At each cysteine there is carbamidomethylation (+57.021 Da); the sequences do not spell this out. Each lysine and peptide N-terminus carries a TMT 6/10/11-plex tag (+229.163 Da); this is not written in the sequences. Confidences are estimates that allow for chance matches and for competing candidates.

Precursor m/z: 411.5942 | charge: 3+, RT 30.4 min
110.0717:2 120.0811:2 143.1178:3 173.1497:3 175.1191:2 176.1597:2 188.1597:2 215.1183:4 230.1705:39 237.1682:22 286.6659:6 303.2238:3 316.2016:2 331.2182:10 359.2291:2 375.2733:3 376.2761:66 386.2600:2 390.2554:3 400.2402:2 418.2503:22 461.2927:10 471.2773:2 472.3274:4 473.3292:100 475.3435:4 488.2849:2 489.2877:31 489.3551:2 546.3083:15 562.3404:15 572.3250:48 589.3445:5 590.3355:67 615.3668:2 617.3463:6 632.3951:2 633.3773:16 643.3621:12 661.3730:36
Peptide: TSATAVPK
Match confidence: 99%
Also possible: nothing close
Formula: C49[13C]8H99N11[15N]2O16; Matched intensity: 87%; Backbone bonds with an ion: 7 of 7; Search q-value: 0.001; Source protein: Nascent polypeptide-associated complex subunit alpha, muscle-specific form (Naca, P70670); Residues: 826-833; Organism: Mus musculus; Neutral mass: 1231.761 Da; Residues the ladder does not order: none
What each peak is: 376.2761 is y_1 +K, 473.3292 is y_2 +P, 237.1682 is y_2++, 331.2182 is b_1 +T, 418.2503 is b_2 +S, 489.2877 is b_3 +A, 590.3355 is b_4 +T, 661.3730 is b_5 +A, 400.2402 is b_2-H2O, 471.2773 is b_3-H2O, 572.3250 is b_4-H2O, 643.3621 is b_5-H2O, 303.2238 is a_1, 390.2554 is a_2, 461.2927 is a_3, 562.3404 is a_4, 633.3773 is a_5, 230.1705 is whole tag

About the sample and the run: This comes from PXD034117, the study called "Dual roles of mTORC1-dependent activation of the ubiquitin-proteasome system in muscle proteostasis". The sample analysed here came from Mus musculus. The sample: material: skeletal muscle. Protease for the digest: trypsin. The instrument was Q Exactive HF.